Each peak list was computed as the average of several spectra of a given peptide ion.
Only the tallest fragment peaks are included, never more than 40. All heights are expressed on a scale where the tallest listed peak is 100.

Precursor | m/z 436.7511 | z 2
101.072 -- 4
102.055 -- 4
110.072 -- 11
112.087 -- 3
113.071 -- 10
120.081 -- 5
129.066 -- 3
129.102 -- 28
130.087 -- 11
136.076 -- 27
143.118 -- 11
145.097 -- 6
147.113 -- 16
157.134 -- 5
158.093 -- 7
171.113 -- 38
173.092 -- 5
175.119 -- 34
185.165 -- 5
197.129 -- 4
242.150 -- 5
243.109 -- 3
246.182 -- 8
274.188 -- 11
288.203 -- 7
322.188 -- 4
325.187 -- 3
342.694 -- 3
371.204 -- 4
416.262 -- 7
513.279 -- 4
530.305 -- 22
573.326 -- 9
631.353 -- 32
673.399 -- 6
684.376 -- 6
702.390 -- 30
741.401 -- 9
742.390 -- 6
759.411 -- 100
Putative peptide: LGATNQLR (99%)
Modified residues: none
Formula: C36H65N13O12
Share of listed intensity explained: 68%
Cleavages seen: 7 of 7
From protein: Cyclic di-GMP-binding protein (bcsB, P37652)
Location: 476-483
Taxon: Escherichia coli
Identified fragments: 759.41: y7, 171.11: b2, 175.12: y1, 631.35: y5, 702.39: y6, 530.31: y4, 143.12: a2, 741.40: y7-H2O, 288.20: y2, 158.09: y1-NH3, 416.26: y3, 742.39: y7-NH3, 684.38: y6-H2O, 145.10: internal AT-CO, 242.15: b3, 173.09: internal AT, 371.20: y7-H2O(2+), 101.07: imm Q, 513.28: y4-NH3, 129.07: internal GA, 342.69: y6-H2O(2+), 112.09: imm R-NH3, 243.11: internal NQ, 325.19: b4-H2O

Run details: Sample from Escherichia coli. The fragments were produced by HCD.